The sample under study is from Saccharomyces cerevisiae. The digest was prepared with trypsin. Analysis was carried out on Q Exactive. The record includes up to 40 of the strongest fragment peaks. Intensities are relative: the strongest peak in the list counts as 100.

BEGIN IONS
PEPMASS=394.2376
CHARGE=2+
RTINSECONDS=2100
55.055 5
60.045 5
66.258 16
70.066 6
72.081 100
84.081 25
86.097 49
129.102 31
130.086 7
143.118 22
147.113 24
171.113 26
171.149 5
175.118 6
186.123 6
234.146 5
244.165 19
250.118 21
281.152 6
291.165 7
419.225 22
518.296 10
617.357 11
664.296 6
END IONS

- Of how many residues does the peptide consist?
  9 amino acid residues.

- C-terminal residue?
  K, that is, lysine.

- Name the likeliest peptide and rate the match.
  * VAVVGASGK	near certain, 99%

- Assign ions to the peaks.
  60.045 = Imm-S, 72.081 = Imm-V, 84.081 = Imm-K-NH3, 129.102 = y(1)-H2O, 130.086 = y(1)-NH3, 143.118 = a(2), 147.113 = y(1), 171.113 = b(2), 186.123 = y(2)-H2O, 291.165 = y(3), 419.225 = y(5), 518.296 = y(6), 617.357 = y(7)

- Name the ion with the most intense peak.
  What appears at m/z 72.081 is Imm-V, namely the immonium ion of valine.

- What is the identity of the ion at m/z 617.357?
  Ion: y(7). m/z: 617.357. Corresponds to the last 7 residues (VVGASGK), charge 1+.

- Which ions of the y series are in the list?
  y1, y3, y5, y6 and y7.

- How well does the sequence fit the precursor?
  With a calculated m/z of 394.2373, the error comes to +0.9 ppm.